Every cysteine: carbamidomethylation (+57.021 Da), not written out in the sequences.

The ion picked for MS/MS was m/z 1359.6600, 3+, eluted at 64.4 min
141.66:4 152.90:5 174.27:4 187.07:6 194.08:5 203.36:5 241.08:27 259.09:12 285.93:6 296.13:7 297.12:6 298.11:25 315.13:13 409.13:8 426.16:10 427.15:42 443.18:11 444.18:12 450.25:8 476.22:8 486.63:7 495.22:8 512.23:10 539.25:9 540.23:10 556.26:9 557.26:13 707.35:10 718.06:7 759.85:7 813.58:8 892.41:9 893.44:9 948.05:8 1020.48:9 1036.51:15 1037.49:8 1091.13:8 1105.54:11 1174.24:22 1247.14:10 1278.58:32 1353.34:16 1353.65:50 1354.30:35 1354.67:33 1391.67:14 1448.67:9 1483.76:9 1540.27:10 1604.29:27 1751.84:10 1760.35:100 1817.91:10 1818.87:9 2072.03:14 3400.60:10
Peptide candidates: {"QGEELPSEELQESQGLLHPQEVQVLEEQGQQEAGFR selected as M+1": 0.60, "QGEELPSEELQESQ[+0.9840]GLLHPQEVQVLEEQGQQEAGFR": 0.25, "anything else": 0.15}
Peak annotations (first sequence):
187.07 → internal GE
241.08 → internal EE-H2O
259.09 → internal EE
297.12 → b(3)-H2O+
298.11 → b(3)-NH3+
315.13 → b(3)+
426.16 → b(4)-H2O+
427.15 → b(4)-NH3+
443.18 → internal PSEE
444.18 → b(4)+
450.25 → y(4)+
539.25 → b(5)-H2O+
540.23 → b(5)-NH3+
556.26 → internal PSEEL
557.26 → b(5)+
707.35 → y(6)+
892.41 → y(8)+
1020.48 → y(9)+
1036.51 → y(18)++
1278.58 → y(11)+
1353.34 → p-H2O+++
1353.65 → p-NH3+++
1391.67 → y(12)+
1751.84 → y(31)-NH3++
1760.35 → y(31)++
2072.03 → y(18)+

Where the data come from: Biological source: Homo sapiens. The protease here was trypsin. Ion dissociation was performed by HCD.